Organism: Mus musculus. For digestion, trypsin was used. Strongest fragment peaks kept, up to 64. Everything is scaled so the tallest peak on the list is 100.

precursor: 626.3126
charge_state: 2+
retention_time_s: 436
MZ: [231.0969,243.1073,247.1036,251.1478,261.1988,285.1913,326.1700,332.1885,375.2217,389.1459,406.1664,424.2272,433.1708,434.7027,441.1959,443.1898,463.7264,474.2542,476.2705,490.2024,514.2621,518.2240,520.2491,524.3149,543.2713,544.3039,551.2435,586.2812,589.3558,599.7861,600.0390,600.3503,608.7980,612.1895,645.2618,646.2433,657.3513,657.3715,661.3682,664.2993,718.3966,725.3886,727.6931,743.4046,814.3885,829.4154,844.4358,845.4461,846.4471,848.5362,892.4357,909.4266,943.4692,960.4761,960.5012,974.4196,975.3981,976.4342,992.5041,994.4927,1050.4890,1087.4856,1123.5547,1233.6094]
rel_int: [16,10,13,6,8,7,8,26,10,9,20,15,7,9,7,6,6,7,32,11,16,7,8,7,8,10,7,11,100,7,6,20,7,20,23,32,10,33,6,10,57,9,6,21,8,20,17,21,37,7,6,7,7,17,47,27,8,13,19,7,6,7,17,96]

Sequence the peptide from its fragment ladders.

With a charge of 2+, the precursor at m/z 626.3126 amounts to 1250.611 Da as a neutral molecule.

y-ion series, C-terminus onward, starting at 19.018 (water plus a proton):
y ion 375.2217: +356.2039 = a gap that this step does not resolve
y ion 476.2705: +101.0488 = T
y ion 589.3558: +113.0853 = L/I
y ion 718.3966: +129.0408 = E
y ion 846.4471: +128.0505 = Q
y ion 960.5012: +114.0541 = N
y ion 1123.5547: +163.0535 = Y
Subtracting the last y ion from MH+: 128.06 = Q

From these steps alone: QYNQELT[gap 356.2039]. Each L may be isoleucine.

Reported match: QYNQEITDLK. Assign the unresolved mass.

DLK accounts for the 356.2039 gap (calc. 356.206).
The peptide's calculated mass is 1250.614 Da.

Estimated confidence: confident
Peak identities: 243.1073 is internal NQ, 375.2217 is y3, 389.1459 is b3-NH3, 406.1664 is b3, 476.2705 is y4, 589.3558 is y5, 645.2618 is b5-H2O, 646.2433 is b5-NH3, 718.3966 is y6, 829.4154 is y7-NH3, 846.4471 is y7, 943.4692 is y8-NH3, 960.5012 is y8, 974.4196 is b8-H2O, 975.3981 is b8-NH3, 1087.4856 is b9-H2O, 1123.5547 is y9